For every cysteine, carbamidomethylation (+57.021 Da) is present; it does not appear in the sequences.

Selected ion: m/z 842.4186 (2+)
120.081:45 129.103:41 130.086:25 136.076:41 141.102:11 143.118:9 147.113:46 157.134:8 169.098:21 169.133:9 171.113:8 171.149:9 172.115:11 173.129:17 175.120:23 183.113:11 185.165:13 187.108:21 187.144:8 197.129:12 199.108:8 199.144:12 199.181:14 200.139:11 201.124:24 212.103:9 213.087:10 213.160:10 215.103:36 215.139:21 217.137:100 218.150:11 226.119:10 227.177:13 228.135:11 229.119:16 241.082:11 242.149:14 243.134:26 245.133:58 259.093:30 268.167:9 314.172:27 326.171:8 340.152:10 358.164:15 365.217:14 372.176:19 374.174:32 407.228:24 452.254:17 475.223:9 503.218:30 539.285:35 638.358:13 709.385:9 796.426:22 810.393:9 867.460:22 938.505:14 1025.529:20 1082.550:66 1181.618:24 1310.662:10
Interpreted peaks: 120.081 (immonium F), 129.103 (y1-H2O), 130.086 (y1-NH3), 143.118 (internal-AV-CO), 147.113 (y1), 169.098 (internal-VS-H2O), 171.113 (internal-AV), 187.108 (internal-VS), 200.139 (y2-H2O), 201.124 (y2-NH3), 215.139 (internal-LE-CO), 217.137 (a2), 218.150 (y2), 229.119 (internal-EV), 241.082 (internal-EE-H2O), 243.134 (internal-LE), 245.133 (b2), 259.093 (internal-EE), 340.152 (internal-EEV-H2O), 358.164 (internal-EEV), 365.217 (y3), 372.176 (internal-LEE), 374.174 (b3), 452.254 (y4), 475.223 (a4), 503.218 (b4), 539.285 (y5), 638.358 (y6), 709.385 (y7), 796.426 (y8), 867.460 (y9), 938.505 (y10), 1025.529 (y11), 1082.550 (y12), 1181.618 (y13), 1310.662 (y14)
Candidate: MLEEVGSAASAVSSFAK 99%
Modified residues: none
Chemical formula: C72H118N18O26S
Calculated monoisotopic mass: 1682.8185 Da
Intensity explained: 69%
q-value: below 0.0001
Stretches of unproven order: M1-L2

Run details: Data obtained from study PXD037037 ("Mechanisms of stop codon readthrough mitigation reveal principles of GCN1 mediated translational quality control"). The study covers Caenorhabditis elegans and Homo sapiens. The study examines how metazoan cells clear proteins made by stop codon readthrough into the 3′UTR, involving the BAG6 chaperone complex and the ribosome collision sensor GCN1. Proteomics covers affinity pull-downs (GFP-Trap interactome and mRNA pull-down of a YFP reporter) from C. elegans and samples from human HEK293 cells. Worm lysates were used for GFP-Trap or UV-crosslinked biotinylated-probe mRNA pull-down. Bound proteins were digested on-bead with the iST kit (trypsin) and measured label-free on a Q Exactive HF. The peptides come from proteins digested with trypsin. Fragmentation by HCD; spectra measured on Q Exactive HF.